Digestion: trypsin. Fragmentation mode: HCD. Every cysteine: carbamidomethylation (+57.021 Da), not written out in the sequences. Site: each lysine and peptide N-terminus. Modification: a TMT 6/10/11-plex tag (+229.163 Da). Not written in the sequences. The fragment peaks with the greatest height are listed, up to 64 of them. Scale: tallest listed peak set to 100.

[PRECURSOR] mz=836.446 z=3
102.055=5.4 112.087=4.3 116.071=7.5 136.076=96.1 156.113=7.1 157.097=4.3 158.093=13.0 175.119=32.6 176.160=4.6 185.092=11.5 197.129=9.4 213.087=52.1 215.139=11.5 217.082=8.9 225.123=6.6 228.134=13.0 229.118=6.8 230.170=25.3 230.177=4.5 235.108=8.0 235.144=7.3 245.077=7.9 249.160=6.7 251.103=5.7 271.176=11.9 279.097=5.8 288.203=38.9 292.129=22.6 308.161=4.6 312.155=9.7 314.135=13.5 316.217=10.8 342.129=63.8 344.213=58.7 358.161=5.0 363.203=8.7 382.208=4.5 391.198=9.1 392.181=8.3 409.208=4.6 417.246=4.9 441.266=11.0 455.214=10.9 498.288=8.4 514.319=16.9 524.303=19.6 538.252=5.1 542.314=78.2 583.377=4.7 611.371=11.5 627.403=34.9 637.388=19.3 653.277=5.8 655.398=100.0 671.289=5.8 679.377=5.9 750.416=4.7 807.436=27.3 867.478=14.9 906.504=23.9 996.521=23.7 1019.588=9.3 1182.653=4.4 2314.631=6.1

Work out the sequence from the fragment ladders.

Precursor record: m/z 836.446 | charge 3+ | neutral mass 2506.316 Da.

The y ladder begins at 19.018 (water plus a proton) and is read from the C-terminus:
y1 175.119: +156.101 = R
y2 288.203: +113.084 = L/I
y3 417.246: +129.043 = E
y5 679.377: +262.131 = a mass that would fit V + Y
y6 750.416: +71.039 = A
y7 807.436: +57.020 = G
y8 906.504: +99.068 = V
y9 1019.588: +113.084 = L/I
y10 1182.653: +163.065 = Y
Spacing between the final y ion and MH+: 1324.67 = unidentified residues

b ladder (N-terminus first), start = proton (1.007):
b1 344.213: +343.206 = N with the terminal +229.16
b2 441.266: +97.053 = P
b3 542.314: +101.048 = T
b4 655.398: +113.084 = L/I
b6 867.478: +212.080 = a mass that would fit D + P
b7 996.521: +129.043 = E

The complement of y 1182.653 lies 329.16 from b 996.521: unidentified residues

Together the steps give NPTL{212.080}E{329.16}YLVGA{262.131}ELR, with each open stretch written as its mass. Mass does not tell L from I, so L stands for either.

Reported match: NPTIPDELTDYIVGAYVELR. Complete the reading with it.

PD accounts for the 212.080 gap (calc. 212.080).
LTD accounts for the 329.16 gap (calc. 329.159).
YV accounts for the 262.131 gap (calc. 262.132).
Whole peptide: calculated 2506.316 Da, measured 2506.316.

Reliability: 99%
Annotation: immonium E at 102.055 | immonium R-NH3 at 112.087 | immonium Y at 136.076 | internal VG at 157.097 | y1-NH3 at 158.093 | y1 at 175.119 | internal PD-CO at 185.092 | internal TI-H2O at 197.129 | internal PD at 213.087 | internal TI at 215.139 | internal TD at 217.082 | internal VGA at 228.134 | internal VE at 229.118 | intact tag at 230.170 | internal AY at 235.108 | internal DE at 245.077 | internal DY-CO at 251.103 | y2-NH3 at 271.176 | internal DY at 279.097 | y2 at 288.203 | internal GAY at 292.129 | a1 at 316.217 | internal PDE at 342.129 | b1 at 344.213 | internal DEL at 358.161 | internal VGAY at 391.198 | internal DYI at 392.181 | y3 at 417.246 | b2 at 441.266 | internal IPDE at 455.214 | a3 at 514.319 | b3-H2O at 524.303 | b3 at 542.314 | a4 at 627.403 | b4-H2O at 637.388 | b4 at 655.398 | internal PDELTD at 671.289 | y5 at 679.377 | y6 at 750.416 | y7 at 807.436 | b6 at 867.478 | y8 at 906.504 | b7 at 996.521 | y9 at 1019.588 | y10 at 1182.653